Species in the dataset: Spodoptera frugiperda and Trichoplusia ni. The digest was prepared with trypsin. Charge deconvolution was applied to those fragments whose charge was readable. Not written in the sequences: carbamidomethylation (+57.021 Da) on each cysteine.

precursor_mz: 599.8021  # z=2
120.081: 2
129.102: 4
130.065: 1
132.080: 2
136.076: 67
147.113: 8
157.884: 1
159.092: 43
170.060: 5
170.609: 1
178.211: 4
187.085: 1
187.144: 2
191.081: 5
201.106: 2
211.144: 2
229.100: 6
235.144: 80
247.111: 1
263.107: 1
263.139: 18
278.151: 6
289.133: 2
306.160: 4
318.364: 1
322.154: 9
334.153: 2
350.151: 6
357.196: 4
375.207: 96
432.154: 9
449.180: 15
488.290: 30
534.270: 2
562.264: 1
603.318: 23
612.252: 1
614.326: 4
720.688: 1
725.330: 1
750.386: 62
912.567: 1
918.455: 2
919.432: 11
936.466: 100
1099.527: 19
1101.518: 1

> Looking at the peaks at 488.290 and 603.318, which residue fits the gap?
For a gap of 115.028, the match is aspartate (D), with residue mass 115.027.

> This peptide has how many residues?
9 amino acid residues.

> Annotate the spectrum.
mz,ion
147.11,y1
278.15,y2
375.21,y3
488.29,y4
603.32,y5
750.39,y6
936.47,y7
1099.53,y8
263.14,b2
129.10,y1-H2O
357.20,y3-H2O
918.46,y7-H2O
919.43,y7-NH3
235.14,a2
201.11,int. PM-CO
211.14,int. LP
229.10,int. PM
306.16,int. WF-CO
322.15,int. YW-CO
334.15,int. WF
350.15,int. YW
449.18,int. WFD
562.26,int. WFDL
120.08,F immonium
136.08,Y immonium
159.09,W immonium

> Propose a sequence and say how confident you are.
VYWFDLPMK [secure]

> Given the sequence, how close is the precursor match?
The computed m/z is 599.8019; the error is therefore +0.3 ppm.

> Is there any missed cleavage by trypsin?
Missed sites: 0.